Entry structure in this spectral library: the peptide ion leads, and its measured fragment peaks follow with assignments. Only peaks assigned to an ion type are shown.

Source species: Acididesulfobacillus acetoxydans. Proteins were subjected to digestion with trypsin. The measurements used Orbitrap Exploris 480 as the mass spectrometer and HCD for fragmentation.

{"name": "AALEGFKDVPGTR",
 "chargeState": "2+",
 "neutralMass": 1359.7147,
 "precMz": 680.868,
 "data": [[1218.662,15,"y11"],[1105.568,59,"y10"],[1087.559,8,"y10-H2O"],[976.527,100,"y9"],[959.505,4,"y9-NH3"],[931.492,24,"b9"],[919.507,28,"y8"],[832.425,34,"b8"],[814.419,5,"b8-H2O"],[772.435,59,"y7"],[672.357,14,"p-NH3^2+"],[671.860,11,"p-H2O^2+"],[644.341,66,"y6"],[609.830,79,"y11^2+"],[589.305,9,"b6"],[561.309,8,"a6"],[553.287,48,"y10^2+"],[544.283,31,"y10-H2O^2+"],[529.312,80,"y5"],[488.766,47,"y9^2+"],[460.258,7,"y8^2+"],[448.224,7,"int. GFKD"],[442.232,8,"b5"],[430.244,76,"y4"],[413.218,11,"y4-NH3"],[386.725,8,"y7^2+"],[385.212,11,"b4"],[357.215,6,"a4"],[333.191,8,"y3"],[314.173,5,"int. ALE"],[300.157,8,"int. LEG"],[276.172,3,"int. FK"],[256.167,40,"b3"],[243.136,18,"int. LE"],[215.140,6,"int. LE-CO"],[197.129,4,"int. VP"],[187.072,3,"int. EG"],[185.130,3,"int. AL"],[175.120,13,"y1"],[143.082,17,"b2"],[115.087,12,"a2"]]}
Assignment confidence: 99%

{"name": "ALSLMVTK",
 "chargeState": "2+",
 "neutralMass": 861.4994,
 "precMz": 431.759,
 "data": [[791.472,5,"y7"],[678.389,100,"y6"],[660.375,4,"y6-H2O"],[591.357,11,"y5"],[478.272,21,"y4"],[422.755,2,"p-H2O^2+"],[387.239,2,"y7-H2O^2+"],[347.231,12,"y3"],[332.166,21,"int. SLM"],[330.693,2,"y6-H2O^2+"],[314.158,2,"int. SLM-H2O"],[272.163,3,"b3"],[254.152,2,"b3-H2O"],[248.162,24,"y2"],[230.152,4,"y2-H2O"],[201.125,14,"int. LS"],[185.129,23,"b2"],[183.114,1,"int. LS-H2O"],[173.129,7,"int. LS-CO"],[157.134,99,"a2"],[147.113,9,"y1"],[130.088,3,"y1-NH3"],[129.103,9,"y1-H2O"],[104.053,6,"imm(M)"]]}
Assignment confidence: 99%